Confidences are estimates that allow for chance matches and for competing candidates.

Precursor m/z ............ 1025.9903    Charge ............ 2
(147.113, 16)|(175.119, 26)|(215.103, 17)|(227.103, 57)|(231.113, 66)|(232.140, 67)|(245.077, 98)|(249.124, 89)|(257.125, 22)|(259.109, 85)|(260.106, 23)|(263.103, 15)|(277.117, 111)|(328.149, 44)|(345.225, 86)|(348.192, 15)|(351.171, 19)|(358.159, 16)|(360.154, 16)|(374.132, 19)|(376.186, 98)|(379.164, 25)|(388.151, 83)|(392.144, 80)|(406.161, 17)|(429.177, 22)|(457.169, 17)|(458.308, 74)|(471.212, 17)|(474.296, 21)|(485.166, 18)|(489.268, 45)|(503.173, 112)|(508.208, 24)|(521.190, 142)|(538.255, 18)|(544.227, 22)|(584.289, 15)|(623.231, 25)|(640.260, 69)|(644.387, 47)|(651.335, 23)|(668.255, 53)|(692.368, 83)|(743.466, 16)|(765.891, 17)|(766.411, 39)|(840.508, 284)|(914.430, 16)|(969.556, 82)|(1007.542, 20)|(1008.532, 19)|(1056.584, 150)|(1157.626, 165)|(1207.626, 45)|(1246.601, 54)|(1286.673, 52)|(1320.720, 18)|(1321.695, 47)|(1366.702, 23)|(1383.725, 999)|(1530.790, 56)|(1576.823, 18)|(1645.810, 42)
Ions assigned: 175.119 is y(1); 232.140 is y(2); 345.225 is y(3); 458.308 is y(4); 644.387 is y(5); 840.508 is y(7); 969.556 is y(8); 1056.584 is y(9); 1157.626 is y(10); 1286.673 is y(11); 1383.725 is y(12); 692.368 is y(12)++; 1530.790 is y(13); 765.891 is y(13)++; 1645.810 is y(14); 277.117 is b(2); 406.161 is b(3); 521.190 is b(4); 668.255 is b(5); 1366.702 is y(12)-NH3; 259.109 is b(2)-H2O; 388.151 is b(3)-H2O; 503.173 is b(4)-H2O; 249.124 is a(2); 640.260 is a(5); 227.103 is int(PE); 245.077 is int(ED); 263.103 is int(DF); 328.149 is int(PET); 360.154 is int(DFP); 374.132 is int(FED-H2O); 392.144 is int(FED); 544.227 is int(PETSE)
Candidate: EFEDFPETSEPVWILGR (firm)
Modified residues: none
Elemental formula: C95H135N21O30
Mass error: -1.1 ppm
Explained intensity: 80%
Bonds covered: 14 of 16
Protein: Cysteine protease ATG4B (ATG4B, Q9Y4P1)
Location: 15-31
Taxon: Homo sapiens
Precursor neutral mass: 2049.966 Da
Residues whose order the peaks leave open: E1-F2, P11-V12

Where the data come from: Sample species: Homo sapiens. The sample: run type: fraction series; strain: Hep3B; material: cells; health: hepatocellular carcinoma; method: Q Exactive, data-dependent LC-MS/MS; fraction: fraction 5. These are HCD spectra.